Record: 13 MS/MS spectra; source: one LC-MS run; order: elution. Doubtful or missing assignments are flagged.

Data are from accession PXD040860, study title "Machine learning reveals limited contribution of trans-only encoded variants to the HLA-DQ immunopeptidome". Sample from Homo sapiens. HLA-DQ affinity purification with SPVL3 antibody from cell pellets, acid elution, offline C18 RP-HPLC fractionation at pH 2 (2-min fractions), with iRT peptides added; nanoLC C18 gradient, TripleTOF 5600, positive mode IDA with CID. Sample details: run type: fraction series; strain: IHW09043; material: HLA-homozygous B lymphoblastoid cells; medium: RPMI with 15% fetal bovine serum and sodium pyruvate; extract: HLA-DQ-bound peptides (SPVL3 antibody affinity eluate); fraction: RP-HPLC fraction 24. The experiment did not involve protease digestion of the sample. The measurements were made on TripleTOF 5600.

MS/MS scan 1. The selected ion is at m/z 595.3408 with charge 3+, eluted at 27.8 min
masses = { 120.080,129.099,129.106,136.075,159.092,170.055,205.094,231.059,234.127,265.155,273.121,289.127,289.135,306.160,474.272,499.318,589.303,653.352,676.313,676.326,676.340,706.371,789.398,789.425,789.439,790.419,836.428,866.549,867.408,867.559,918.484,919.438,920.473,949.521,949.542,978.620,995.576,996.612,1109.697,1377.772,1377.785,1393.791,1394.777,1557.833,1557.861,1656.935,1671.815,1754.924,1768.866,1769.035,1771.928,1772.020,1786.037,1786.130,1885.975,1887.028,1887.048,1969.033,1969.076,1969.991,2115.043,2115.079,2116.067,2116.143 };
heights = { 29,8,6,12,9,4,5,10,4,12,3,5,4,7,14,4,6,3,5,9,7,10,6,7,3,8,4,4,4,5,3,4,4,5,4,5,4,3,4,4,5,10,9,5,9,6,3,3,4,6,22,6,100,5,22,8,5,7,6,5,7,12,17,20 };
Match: no peptide assigned
Precursor neutral mass: 1783.001 Da

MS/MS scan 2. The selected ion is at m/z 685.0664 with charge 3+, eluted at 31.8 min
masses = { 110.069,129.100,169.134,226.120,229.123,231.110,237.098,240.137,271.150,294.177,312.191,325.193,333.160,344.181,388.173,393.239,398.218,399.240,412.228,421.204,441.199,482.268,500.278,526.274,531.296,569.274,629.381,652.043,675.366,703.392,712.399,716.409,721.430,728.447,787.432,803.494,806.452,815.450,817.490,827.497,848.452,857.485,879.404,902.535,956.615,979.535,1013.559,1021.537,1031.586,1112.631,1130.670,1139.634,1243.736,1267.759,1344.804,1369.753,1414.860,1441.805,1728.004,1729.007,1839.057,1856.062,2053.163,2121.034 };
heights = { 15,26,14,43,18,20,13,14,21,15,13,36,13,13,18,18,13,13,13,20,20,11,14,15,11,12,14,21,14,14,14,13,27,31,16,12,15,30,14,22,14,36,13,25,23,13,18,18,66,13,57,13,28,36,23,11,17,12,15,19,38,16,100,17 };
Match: VPQVSTPTLVEVSRSLGKVG (90%)
Formula: C90H157N25O29; Mass error: +9.5 ppm; Bonds covered: 10 of 19; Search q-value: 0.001; Protein match: Albumin (ALB, P02769); Precursor neutral mass: 2052.177 Da; Residues whose order the peaks leave open: P2-Q3, S5-T6, S13-G20
Explained peaks:
169.134,a2+
312.191,int(PTL)
325.193,b3+
393.239,y8-H2O++
412.228,int(PQVS)
652.043,y19+++
712.399,y14-H2O++
721.430,y14++
803.494,y8+
806.452,y16-H2O++
815.450,y16++
902.535,y9+
1013.559,y10-H2O+
1031.586,y10+
1112.631,y11-H2O+
1130.670,y11+
1243.736,y12+
1344.804,y13+
1441.805,y14+
1729.007,y17+
1839.057,y18-H2O+
2053.163,prec+

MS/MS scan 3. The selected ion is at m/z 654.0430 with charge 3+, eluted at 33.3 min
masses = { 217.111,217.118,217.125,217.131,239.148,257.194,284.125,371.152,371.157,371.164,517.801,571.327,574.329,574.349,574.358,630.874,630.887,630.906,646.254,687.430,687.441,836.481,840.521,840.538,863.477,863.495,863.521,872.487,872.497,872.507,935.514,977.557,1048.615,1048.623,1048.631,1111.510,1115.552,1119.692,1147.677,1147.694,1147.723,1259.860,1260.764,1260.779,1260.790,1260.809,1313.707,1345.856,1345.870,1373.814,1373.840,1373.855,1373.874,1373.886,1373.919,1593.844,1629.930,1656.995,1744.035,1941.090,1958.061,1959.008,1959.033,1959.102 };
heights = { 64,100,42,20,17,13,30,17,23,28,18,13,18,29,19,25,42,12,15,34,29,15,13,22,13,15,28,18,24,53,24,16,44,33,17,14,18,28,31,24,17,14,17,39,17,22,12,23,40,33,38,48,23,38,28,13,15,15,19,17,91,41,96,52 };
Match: LPFNVIRHAVLLPADSPT (99%)
Formula: C91H146N24O24; Mass error: +6.6 ppm; Bonds covered: 9 of 17; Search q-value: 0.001; Protein match: Semaphorin-4A (SEMA4A, Q9H3S1); Precursor neutral mass: 1959.107 Da; Residues whose order the peaks leave open: L1-V5, I6-R7, P13-D15, P17-T18
Explained peaks:
217.118,y2+
284.125,int(PAD)
371.157,int(PADS)
571.327,b5+
574.349,b10++
630.887,b11++
687.430,b12++
840.521,b7+
863.495,b16-H2O++
872.497,b16++
977.557,b8+
1048.615,b9+
1119.692,a10+
1147.677,b10+
1260.764,b11+
1345.856,a12+
1373.840,b12+
1656.995,b15+
1744.035,b16+

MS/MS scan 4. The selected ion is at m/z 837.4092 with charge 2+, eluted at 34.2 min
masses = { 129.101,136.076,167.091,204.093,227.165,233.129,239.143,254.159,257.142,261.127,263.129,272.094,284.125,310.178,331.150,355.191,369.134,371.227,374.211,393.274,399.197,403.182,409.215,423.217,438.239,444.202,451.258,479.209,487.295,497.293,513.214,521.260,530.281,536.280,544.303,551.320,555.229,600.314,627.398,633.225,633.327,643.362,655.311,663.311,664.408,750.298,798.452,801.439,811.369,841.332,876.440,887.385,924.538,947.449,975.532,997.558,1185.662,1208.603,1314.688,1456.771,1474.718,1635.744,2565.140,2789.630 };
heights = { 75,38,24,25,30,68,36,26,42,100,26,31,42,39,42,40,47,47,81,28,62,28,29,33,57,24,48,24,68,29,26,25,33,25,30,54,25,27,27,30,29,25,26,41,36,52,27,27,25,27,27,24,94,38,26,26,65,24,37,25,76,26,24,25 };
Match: AQGCEGGFPYLIAGKY (99%)
Formula: C77H112N18O22S; Mass error: +7.1 ppm; Bonds covered: 8 of 15; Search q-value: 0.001; Protein match: Dipeptidyl peptidase 1 (CTSC, P53634); Precursor neutral mass: 1672.804 Da; Residues whose order the peaks leave open: A1-Q2, G3-C4, G6-F8, P9-Y10, A13-G14, K15-Y16
Explained peaks:
136.076,Imm-Y
310.178,y2+
374.211,int(PYL)
438.239,y4+
487.295,int(PYLI)
551.320,y5+
664.408,y6+
750.298,b8+
924.538,y8+
1185.662,y11+
1314.688,y12+
1474.718,y14+

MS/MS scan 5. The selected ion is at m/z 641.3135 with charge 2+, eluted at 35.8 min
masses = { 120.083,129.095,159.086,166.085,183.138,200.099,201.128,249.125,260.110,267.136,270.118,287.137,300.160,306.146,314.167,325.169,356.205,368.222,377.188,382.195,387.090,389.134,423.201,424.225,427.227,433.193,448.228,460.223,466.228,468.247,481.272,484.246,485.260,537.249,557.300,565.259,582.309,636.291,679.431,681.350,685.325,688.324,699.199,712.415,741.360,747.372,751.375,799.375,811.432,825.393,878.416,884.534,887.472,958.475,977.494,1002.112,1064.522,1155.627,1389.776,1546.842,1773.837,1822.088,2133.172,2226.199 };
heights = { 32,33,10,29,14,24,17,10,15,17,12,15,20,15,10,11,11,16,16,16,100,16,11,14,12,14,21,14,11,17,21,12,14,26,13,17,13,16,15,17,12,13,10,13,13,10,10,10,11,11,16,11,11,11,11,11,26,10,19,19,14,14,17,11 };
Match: AQSVLEGMAAGTF (95%)
Formula: C55H88N14O19S; Mass error: +4.2 ppm; Bonds covered: 7 of 12; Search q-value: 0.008; Protein match: Zinc transporter ZIP1 (SLC39A1, Q9NY26); Precursor neutral mass: 1280.612 Da; Residues whose order the peaks leave open: A1-Q2, V4-G7
Explained peaks:
120.083,Imm-F
166.085,y1+
200.099,b2+
249.125,y2-H2O+
260.110,int(GMA)
267.136,y2+
270.118,b3-NH3+
287.137,b3+
306.146,y3-H2O+
377.188,y4-H2O+
448.228,y5-H2O+
466.228,y5+
481.272,b5-H2O+
636.291,y7-H2O+
685.325,b7+
799.375,b8-NH3+
878.416,y9-H2O+
958.475,b10+
977.494,y10-H2O+
1064.522,y11-H2O+

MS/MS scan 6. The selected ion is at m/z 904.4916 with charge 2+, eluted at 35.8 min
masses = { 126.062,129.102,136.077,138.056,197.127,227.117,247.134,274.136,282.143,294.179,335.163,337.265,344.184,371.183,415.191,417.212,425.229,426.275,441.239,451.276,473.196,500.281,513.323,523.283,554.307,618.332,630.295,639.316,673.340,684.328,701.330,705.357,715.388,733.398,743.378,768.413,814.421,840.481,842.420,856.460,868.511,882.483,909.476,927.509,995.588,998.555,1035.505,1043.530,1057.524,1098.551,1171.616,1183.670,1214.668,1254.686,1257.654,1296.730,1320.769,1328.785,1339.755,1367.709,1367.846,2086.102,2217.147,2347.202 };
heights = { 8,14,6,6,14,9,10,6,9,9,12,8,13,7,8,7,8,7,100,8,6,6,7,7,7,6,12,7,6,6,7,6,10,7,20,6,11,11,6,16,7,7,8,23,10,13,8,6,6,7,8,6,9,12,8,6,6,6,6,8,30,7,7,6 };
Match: APPSYGQLIAQGAIPPVE (90%)
Formula: C83H130N20O25; Mass error: +9.4 ppm; Bonds covered: 9 of 17; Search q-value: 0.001; Protein match: Low-density lipoprotein receptor-related protein 10 (LRP10, Q7Z4F1); Precursor neutral mass: 1806.969 Da; Residues whose order the peaks leave open: A1-Q7, Q11-G12, V17-E18
Explained peaks:
136.077,Imm-Y
247.134,y2+
282.143,int(PPS)
335.163,b4-H2O+
344.184,y3+
426.275,int(QLIA)
441.239,y4+
554.307,y5+
630.295,int(PPSYGQ)
673.340,a7+
684.328,b7-NH3+
701.330,b7+
814.421,b8+
909.476,b9-H2O+
927.509,b9+
998.555,b10+
1183.670,b12+
1254.686,b13+
1339.755,a14+
1367.709,b14+

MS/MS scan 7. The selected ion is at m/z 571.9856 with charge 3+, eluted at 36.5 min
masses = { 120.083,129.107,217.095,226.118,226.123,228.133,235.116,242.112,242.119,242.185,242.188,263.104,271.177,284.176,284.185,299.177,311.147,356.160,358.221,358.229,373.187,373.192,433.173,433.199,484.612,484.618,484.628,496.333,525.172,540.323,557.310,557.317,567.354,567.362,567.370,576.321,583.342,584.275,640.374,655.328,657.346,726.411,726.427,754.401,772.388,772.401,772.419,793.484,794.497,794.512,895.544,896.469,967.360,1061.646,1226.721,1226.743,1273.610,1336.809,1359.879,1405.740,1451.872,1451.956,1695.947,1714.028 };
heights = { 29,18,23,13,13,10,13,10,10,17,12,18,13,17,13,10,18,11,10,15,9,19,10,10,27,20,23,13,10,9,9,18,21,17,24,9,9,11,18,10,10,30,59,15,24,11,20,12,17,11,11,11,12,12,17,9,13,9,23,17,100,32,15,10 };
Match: FDPQFALTNIAVLKH (99%)
Formula: C81H124N20O21; Mass error: +5.8 ppm; Bonds covered: 8 of 14; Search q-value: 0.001; Protein match: HLA class II histocompatibility antigen, DQ alpha 1 chain (HLA-DQA1, P01909); Precursor neutral mass: 1712.935 Da; Residues whose order the peaks leave open: F1-D2, P3-Q4, A6-L7, N9-I10, V12-L13, K14-H15
Explained peaks:
120.083,Imm-F
235.116,a2+
263.104,b2+
284.176,y2+
284.185,y5++
299.177,int(NIA)
373.192,int(PQF)
484.618,y13+++
496.333,y4+
540.323,y10++
557.310,int(PQFAL)
567.362,y5+
726.427,y13++
794.497,y7+
895.544,y8+
1061.646,y10-H2O+
1226.721,y11+
1336.809,y12-H2O+
1451.872,y13+

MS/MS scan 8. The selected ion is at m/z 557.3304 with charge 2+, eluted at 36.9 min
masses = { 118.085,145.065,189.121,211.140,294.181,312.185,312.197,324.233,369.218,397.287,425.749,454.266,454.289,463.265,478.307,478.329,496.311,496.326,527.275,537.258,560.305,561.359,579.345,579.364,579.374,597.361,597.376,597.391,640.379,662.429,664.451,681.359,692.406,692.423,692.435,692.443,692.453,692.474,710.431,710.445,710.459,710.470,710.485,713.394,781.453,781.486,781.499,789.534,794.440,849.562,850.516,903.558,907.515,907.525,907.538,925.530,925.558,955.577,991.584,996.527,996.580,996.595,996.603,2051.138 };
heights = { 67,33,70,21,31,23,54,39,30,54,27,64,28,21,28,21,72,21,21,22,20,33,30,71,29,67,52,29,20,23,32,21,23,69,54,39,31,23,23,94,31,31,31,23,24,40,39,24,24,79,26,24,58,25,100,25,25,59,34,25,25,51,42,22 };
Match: TPIIATLASGAV (95%)
Formula: C50H88N12O16; Mass error: +1.9 ppm; Bonds covered: 7 of 11; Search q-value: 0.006; Protein match: High affinity cationic amino acid transporter 1 (SLC7A1, P30825); Precursor neutral mass: 1112.646 Da; Residues whose order the peaks leave open: T1-I3, I4-A5, S9-G10
Explained peaks:
118.085,y1+
189.121,y2+
294.181,b3-H2O+
312.197,b3+
324.233,int(PII)
478.307,b5-H2O+
496.311,b5+
579.345,b6-H2O+
597.361,b6+
692.435,b7-H2O+
710.445,b7+
781.486,b8+
850.516,b9-H2O+
907.525,b10-H2O+
925.530,b10+
996.580,b11+

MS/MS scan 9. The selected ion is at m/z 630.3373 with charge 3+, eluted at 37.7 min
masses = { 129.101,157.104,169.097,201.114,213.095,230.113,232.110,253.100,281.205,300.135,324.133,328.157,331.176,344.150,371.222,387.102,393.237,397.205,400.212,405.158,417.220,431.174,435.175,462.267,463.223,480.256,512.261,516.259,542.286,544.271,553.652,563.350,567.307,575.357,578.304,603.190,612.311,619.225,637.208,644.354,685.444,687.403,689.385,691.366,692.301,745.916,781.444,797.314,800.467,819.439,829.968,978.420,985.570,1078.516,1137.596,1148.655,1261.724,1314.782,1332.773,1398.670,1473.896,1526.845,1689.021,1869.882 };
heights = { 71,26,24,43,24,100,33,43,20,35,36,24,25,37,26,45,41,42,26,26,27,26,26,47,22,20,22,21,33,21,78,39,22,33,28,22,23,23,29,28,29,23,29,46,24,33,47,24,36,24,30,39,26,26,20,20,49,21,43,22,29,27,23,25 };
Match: DDPAIDVCKKLLGKYPN (90%)
Formula: C84H137N21O26S; Mass error: +7.2 ppm; Bonds covered: 7 of 16; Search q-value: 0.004; Protein match: Ceramide glucosyltransferase (UGCG, Q16739); Precursor neutral mass: 1887.990 Da; Residues whose order the peaks leave open: D6-L11, G13-Y15, P16-N17
Explained peaks:
213.095,y2-NH3+
230.113,y2+
553.652,y15+++
578.304,y5+
689.385,y12++
691.366,y6+
745.916,y13++
781.444,y14++
829.968,y15++

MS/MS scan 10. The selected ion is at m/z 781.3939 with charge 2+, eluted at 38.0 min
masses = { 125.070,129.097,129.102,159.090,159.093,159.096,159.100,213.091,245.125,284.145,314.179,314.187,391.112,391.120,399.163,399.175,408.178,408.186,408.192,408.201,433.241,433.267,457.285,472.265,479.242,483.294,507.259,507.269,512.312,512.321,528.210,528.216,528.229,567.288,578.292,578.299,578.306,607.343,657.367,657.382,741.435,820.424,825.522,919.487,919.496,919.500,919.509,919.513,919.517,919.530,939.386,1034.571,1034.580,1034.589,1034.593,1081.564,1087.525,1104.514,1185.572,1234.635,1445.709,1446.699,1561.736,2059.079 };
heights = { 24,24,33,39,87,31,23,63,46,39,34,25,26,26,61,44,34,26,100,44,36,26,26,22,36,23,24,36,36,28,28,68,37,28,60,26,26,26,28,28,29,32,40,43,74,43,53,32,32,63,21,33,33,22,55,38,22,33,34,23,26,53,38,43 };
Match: DPWEPFYVAGGKVP (90%)
Formula: C76H104N16O20; Mass error: +7.7 ppm; Bonds covered: 6 of 13; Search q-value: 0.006; Protein match: Beta-1,4-glucuronyltransferase 1 (B4GAT1, O43505); Precursor neutral mass: 1560.773 Da; Residues whose order the peaks leave open: D1-P2, P5-Y7, V8-A9, G10-V13
Explained peaks:
159.093,Imm-W
213.091,b2+
314.187,y7++
399.163,b3+
457.285,y5+
528.210,b4+
1034.571,y10+
1087.525,b9-H2O+
1446.699,b13+

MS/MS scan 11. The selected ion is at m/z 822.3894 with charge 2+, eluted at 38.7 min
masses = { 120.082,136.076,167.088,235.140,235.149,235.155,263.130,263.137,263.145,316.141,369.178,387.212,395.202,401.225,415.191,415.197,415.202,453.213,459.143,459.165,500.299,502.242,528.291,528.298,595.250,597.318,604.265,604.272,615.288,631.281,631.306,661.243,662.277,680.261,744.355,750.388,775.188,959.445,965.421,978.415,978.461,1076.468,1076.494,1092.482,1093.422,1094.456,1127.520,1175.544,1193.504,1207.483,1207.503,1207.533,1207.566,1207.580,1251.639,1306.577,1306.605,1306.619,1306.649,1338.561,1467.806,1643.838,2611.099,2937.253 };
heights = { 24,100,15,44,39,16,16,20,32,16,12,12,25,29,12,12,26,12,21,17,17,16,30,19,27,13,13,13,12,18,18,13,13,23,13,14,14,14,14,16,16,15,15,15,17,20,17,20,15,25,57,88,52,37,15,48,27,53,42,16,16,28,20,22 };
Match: IPSMVSFTDNDVYVG (90%)
Formula: C73H110N16O25S; Mass error: +5.7 ppm; Bonds covered: 4 of 14; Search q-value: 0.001; Protein match: Heat shock 70 kDa protein 13 (HSPA13, P48723); Precursor neutral mass: 1642.764 Da; Residues whose order the peaks leave open: I1-V5, S6-D9, N10-D11, Y13-G15
Explained peaks:
120.082,Imm-F
136.076,Imm-Y
415.202,int(PSMV)
500.299,a5+
502.242,int(PSMVS)
528.291,b5+
597.318,b6-H2O+
978.461,b9+
1207.533,b11+
1306.605,b12+

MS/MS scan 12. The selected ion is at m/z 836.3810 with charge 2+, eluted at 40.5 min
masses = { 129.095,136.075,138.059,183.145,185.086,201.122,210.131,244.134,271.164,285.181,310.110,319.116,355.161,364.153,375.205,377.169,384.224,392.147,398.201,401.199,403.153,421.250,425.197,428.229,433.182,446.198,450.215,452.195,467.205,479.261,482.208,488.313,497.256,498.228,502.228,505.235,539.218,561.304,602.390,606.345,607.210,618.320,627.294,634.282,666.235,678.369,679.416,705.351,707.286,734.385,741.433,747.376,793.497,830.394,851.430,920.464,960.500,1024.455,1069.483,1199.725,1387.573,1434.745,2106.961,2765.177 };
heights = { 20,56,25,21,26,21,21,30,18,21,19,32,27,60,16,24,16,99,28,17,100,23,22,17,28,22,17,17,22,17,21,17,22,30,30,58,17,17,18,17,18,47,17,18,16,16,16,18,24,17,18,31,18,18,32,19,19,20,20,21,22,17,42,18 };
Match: [Acetyl]-ADYLISGGTSYVPDDG (90%)
Formula: C73H106N16O29; Mass error: +9.7 ppm; Bonds covered: 7 of 15; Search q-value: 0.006; Protein match: Inosine-5'-monophosphate dehydrogenase 2 (IMPDH2, P12268); Precursor neutral mass: 1670.747 Da; Residues whose order the peaks leave open: A1-Y3, G7-T9, S10-Y11, P13-G16
Explained peaks:
136.075,Imm-Y
364.153,a3+
392.147,b3+
403.153,y4+
502.228,y5+
505.235,b4+
618.320,b5+
705.351,b6+
920.464,b9+

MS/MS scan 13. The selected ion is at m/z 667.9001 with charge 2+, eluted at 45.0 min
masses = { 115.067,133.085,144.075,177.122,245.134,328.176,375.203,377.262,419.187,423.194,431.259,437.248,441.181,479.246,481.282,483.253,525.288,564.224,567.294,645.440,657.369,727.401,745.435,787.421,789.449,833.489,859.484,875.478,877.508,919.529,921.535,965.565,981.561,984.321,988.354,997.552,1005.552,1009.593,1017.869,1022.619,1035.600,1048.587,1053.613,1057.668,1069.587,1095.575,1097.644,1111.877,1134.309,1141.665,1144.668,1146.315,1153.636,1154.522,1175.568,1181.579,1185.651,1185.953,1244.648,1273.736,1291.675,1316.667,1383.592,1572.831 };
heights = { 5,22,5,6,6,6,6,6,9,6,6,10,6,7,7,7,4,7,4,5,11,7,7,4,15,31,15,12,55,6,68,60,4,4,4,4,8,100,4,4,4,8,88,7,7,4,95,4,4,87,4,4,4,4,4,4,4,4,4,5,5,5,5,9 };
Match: no confident match
Precursor neutral mass: 1333.786 Da